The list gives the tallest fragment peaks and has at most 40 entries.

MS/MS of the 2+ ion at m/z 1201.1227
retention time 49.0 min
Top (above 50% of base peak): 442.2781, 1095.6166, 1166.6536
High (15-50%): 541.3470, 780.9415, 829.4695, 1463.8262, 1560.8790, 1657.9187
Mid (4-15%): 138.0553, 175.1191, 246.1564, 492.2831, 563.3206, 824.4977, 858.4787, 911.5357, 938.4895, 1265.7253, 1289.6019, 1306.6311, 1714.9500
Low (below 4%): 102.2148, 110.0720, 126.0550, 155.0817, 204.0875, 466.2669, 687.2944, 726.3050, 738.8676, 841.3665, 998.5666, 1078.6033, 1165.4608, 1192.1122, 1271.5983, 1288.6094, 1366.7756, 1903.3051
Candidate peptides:
1. LSEGEGNGPPPTVAPSSPSVVPVAR (confidence 0.99)
Modified residues: none | Formula: C104H169N29O36 | Monoisotopic mass: 2400.2285 Da | Mass error: +1.0 ppm | From protein: TBC1 domain family member 2B (TBC1D2B, Q9UPU7) | Position in protein: 457-481 | Organism: Homo sapiens | Residues whose order the peaks leave open: L1-N7, P18-V20, P22-V23
Peak labels: 175.1191 y1, 246.1564 y2, 442.2781 y4, 541.3470 y5, 824.4977 y8, 911.5357 y9, 998.5666 y10, 1095.6166 y11, 1166.6536 y12, 1265.7253 y13, 1366.7756 y14, 1463.8262 y15, 1560.8790 y16, 780.9415 y16 2+, 1657.9187 y17, 829.4695 y17 2+, 1714.9500 y18, 687.2944 b7, 841.3665 b9, 1306.6311 b14, 726.3050 b8-H2O, 1288.6094 b14-H2O, 1289.6019 b14-NH3, 1192.1122 parent-H2O 2+, 155.0817 GP internal, 466.2669 PPTVA internal, 492.2831 PPPTV internal, 563.3206 PPPTVA internal

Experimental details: The sample originates from Homo sapiens. Experimental condition: material: kidney tissue; method: LC-MS/MS, Q Exactive HF. enzyme=trypsin. Fragmented using HCD.